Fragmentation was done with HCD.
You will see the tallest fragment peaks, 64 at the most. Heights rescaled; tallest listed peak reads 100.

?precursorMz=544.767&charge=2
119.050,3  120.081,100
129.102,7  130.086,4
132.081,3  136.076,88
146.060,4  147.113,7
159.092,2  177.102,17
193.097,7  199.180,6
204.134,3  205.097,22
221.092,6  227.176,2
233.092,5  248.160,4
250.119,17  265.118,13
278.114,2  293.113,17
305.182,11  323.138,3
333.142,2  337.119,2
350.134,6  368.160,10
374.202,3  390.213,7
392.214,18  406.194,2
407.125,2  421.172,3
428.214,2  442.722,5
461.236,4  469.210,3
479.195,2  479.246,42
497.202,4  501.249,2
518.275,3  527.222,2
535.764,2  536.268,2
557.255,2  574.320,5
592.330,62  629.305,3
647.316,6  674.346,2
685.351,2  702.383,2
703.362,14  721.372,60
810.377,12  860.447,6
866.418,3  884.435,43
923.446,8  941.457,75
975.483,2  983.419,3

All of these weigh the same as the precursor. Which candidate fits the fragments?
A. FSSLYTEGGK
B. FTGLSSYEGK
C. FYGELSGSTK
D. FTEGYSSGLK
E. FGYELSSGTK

E
Compare the matched b and y ions: 3 for A, 3 for B, 9 for C, 2 for D and 13 for E.

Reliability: 0.99
Ion assignments: immonium F 120.081; y1-18 129.102; y1-17 130.086; immonium Y 136.076; y1 147.113; a2 177.102; internal GY-28 193.097; b2 205.097; internal GY 221.092; y2 248.160; internal YE-28 265.118; internal YE 293.113; y3 305.182; internal SSGT 333.142; internal GYE 350.134; b3 368.160; y4-18 374.202; y4 392.214; internal YEL 406.194; y8^2 442.722; y5-18 461.236; a4 469.210; b4-18 479.195; y5 479.246; b4 497.202; precursor-18^2 535.764; precursor-18^2 iso1 536.268; y6-18 574.320; y6 592.330; y7-18 703.362; y7 721.372; y8-18 866.418; y8 884.435; y9-18 923.446; y9 941.457